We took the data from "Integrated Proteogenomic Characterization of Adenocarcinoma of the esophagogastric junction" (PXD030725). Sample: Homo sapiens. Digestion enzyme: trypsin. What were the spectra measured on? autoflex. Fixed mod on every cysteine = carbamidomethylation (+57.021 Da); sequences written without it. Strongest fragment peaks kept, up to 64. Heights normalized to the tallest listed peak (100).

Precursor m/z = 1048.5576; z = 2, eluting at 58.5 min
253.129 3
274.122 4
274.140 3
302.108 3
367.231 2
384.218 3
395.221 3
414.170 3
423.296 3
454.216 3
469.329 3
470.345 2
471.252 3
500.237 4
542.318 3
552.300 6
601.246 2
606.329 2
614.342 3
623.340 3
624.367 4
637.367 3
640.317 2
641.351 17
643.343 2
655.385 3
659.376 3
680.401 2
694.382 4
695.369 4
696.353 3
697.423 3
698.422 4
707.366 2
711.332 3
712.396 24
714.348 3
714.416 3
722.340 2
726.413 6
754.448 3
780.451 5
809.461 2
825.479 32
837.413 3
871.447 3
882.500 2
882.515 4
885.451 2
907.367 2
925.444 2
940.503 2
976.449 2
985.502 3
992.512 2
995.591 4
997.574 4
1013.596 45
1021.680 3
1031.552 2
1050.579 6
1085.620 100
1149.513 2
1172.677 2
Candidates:
  ILQATGLPQHLSHFVFCK, probability 0.90
Mods: only the fixed ones
Molecular formula: C97H150N26O24S
Theoretical neutral mass: 2095.1037 Da
Mass error: -1.5 ppm
Backbone bonds with an ion: 5 of 17
Protein: Kinesin-like protein KIF13B (KIF13B, Q9NQT8)
Order not fixed by the main ion series: I1-Q3, A4-L7, P8-L11, H13-V15, F16-K18
Matched peaks:
y3 +FCK: 454.22
y6 +HFV: 837.41
y15++: 871.45
b7: 697.42
b11: 1172.68
b7-NH3: 680.40